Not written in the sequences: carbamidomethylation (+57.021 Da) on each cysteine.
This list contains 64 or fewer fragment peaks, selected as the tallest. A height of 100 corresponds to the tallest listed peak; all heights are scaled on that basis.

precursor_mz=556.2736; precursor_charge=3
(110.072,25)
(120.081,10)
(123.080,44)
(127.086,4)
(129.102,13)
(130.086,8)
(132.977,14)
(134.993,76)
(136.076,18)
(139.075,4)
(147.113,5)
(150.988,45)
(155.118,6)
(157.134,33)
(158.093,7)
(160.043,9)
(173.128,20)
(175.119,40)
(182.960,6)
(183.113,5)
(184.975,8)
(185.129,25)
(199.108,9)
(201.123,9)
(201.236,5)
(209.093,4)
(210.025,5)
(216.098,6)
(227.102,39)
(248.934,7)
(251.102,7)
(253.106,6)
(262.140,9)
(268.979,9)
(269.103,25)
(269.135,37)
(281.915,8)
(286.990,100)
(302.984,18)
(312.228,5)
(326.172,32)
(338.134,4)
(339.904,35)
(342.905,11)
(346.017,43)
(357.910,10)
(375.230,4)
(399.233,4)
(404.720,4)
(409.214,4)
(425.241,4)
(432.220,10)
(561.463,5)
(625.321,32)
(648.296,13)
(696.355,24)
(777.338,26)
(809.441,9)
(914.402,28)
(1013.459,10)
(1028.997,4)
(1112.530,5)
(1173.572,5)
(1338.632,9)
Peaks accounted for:
175.119 y1
914.402 y7
777.338 y6
110.072 imm. H
173.128 a2
648.296 y5
432.220 y3
1013.459 y8
201.123 b2
1338.632 y11
158.093 y1-NH3
1112.530 y9
183.113 b2-H2O
ID: LSQPEVVHETDQER (confidence 99%)
Chemical formula: C69H111N21O27 | Monoisotopic mass: 1665.7958 Da | Mass error: +1.9 ppm | Matched intensity: 19% | Backbone bonds with an ion: 9 of 13 | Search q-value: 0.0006 | Taxon: Synechococcus elongatus | Measured neutral mass: 1665.799 Da

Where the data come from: The analysed material came from Synechococcus elongatus PCC 7942 = FACHB-805. The study looks for two-component signaling proteins in Synechococcus elongatus PCC 7942 that may sense sugar or energy status, using a strain engineered to export sucrose (CscB-SPS). Proximity labeling with APEX2 fused to RpaA, CikB, ManS or NblS mapped the protein interactors of each factor against the parent strain without the fusion. The runs here are combined search outputs for each bait-versus-control comparison. Sample details: strain: PCC 7942; material: cells; genotype: sucrose export strain (CscB-SPS); extract: streptavidin-enriched biotinylated proteins; comparison: NblS-APEX2 bait versus parent strain without fusion. The protease here was trypsin. Analysis was carried out on Q Exactive. Peaks come from MaxQuant's processed lists, in which most multiply charged fragments are given as 1+.